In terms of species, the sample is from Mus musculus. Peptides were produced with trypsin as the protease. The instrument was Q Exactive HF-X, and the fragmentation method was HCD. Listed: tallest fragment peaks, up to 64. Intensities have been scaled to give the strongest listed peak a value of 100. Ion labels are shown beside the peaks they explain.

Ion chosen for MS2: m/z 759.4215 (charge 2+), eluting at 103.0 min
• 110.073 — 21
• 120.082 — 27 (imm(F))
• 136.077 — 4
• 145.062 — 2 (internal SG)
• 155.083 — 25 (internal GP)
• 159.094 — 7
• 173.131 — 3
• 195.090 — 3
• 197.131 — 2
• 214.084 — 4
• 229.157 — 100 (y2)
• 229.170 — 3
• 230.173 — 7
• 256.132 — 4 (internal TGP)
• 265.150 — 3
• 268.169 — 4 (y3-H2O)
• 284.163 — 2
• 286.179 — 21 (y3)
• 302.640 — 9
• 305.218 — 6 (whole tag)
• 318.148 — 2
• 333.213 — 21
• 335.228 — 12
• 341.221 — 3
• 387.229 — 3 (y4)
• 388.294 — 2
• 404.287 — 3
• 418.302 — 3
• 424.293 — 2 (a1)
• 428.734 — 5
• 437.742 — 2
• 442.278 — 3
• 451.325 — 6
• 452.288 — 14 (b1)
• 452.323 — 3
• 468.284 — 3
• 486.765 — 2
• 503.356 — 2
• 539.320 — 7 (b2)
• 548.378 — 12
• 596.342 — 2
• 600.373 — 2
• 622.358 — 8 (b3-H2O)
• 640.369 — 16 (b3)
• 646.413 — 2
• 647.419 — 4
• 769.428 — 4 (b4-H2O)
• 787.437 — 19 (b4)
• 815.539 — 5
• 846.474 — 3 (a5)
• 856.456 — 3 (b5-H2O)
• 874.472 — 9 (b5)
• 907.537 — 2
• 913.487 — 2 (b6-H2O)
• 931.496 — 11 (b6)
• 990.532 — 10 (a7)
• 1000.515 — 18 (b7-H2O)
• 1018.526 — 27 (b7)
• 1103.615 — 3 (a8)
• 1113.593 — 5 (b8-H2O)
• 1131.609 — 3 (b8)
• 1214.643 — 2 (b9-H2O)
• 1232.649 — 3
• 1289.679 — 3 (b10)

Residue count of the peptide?
Peptide length = 12 residues.

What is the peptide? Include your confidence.
(tmtpro)-FSTFSGSITGPL (0.99)